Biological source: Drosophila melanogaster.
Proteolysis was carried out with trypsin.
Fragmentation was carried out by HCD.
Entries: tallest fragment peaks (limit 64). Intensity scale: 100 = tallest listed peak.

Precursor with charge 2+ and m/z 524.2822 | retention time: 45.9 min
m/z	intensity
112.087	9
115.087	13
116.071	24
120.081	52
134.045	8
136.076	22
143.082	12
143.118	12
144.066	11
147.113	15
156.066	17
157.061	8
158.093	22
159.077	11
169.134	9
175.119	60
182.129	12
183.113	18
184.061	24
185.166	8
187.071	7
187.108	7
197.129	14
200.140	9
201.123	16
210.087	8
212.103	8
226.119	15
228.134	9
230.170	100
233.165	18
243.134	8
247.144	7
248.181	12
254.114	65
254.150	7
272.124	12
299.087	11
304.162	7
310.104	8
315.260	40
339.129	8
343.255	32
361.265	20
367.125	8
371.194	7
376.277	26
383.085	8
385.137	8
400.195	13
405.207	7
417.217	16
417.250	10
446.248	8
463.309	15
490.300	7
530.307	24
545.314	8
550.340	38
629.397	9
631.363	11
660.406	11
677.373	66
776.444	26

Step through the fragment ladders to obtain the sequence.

The precursor ion (m/z 524.2822, charge 2+) has a neutral mass of 1046.550 Da.

y-ion ladder, read starting at the C-terminus, from H2O plus a proton (19.018):
y1 175.119: +156.101 = R
y 417.217: +242.098 = a gap that could be N + Q
y 530.307: +113.090 = L/I
y 677.373: +147.066 = F
y 776.444: +99.071 = V
Remaining mass between the last y ion and MH+: 271.11 = a gap that could be D + R

Stepping through the b ions from the N-terminus, beginning from a proton (1.007):
b1 144.066: +143.059 = T with the terminal +42.01
b2 272.124: +128.058 = Q
b3 371.194: +99.070 = V

So far the sequence reads [Acetyl]-TQVFL[gap 242.098]R, with masses in place of the unread parts. L = Leu or Ile.

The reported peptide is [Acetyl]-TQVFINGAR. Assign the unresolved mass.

242.098 Da is NGA, whose residues add up to 242.102.
The whole peptide comes to 1046.551 Da, against 1046.550 measured.

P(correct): 99%
Assignments: 112.087: imm(R-NH3), 116.071: a1, 120.081: imm(F), 144.066: b1, 158.093: y1-NH3, 175.119: y1, 254.114: b2-H2O, 272.124: b2, 371.194: b3, 400.195: y4-NH3, 417.217: y4, 530.307: y5, 677.373: y6, 776.444: y7